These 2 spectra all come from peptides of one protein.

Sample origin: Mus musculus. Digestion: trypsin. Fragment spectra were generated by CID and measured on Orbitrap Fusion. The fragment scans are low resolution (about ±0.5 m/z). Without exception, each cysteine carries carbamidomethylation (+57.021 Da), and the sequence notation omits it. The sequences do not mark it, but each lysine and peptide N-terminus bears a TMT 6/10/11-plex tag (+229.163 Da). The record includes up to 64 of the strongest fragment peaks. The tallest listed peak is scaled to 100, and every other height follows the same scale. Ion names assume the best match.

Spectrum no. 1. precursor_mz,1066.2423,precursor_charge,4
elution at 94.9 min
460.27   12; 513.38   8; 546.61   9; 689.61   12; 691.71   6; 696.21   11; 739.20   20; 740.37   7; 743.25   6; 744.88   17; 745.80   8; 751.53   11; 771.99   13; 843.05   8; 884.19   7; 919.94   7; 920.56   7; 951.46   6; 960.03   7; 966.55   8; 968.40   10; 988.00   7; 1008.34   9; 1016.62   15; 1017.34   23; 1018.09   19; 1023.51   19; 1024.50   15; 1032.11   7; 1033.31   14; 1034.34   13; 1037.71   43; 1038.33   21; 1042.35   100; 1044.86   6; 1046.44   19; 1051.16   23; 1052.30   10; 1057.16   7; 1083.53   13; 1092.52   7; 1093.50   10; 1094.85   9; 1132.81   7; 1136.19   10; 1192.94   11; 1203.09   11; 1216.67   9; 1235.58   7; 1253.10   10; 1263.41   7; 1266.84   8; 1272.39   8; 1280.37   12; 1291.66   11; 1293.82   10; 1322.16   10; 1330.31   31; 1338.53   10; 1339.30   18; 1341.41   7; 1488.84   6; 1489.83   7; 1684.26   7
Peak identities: 460.27 is b2; 513.38 is y2; 689.61 is b4; 743.25 is b11++; 771.99 is b12++; 1016.62 is b7 or b16++; 1051.16 is b17-H2O++; 1092.52 is y8-H3PO4; 1291.66 is b9; 1338.53 is b23++; 1488.84 is y12-H3PO4; 1489.83 is y11
Proposed peptide: ETTQPETCDGHGCETVSPSNSATPVSLGVQS[+79.9663]PEHK (95%)

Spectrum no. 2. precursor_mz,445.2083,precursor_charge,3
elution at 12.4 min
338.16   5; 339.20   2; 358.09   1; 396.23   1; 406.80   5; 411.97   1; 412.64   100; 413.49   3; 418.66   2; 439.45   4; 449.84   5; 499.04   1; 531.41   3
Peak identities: 338.16 is y2; 412.64 is precursor-H3PO4+++; 449.84 is b6-H3PO4++
Proposed peptide: EAERNS[+79.9663]YR (99%)

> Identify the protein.
Ankyrin-2 (Ank2, Q8C8R3).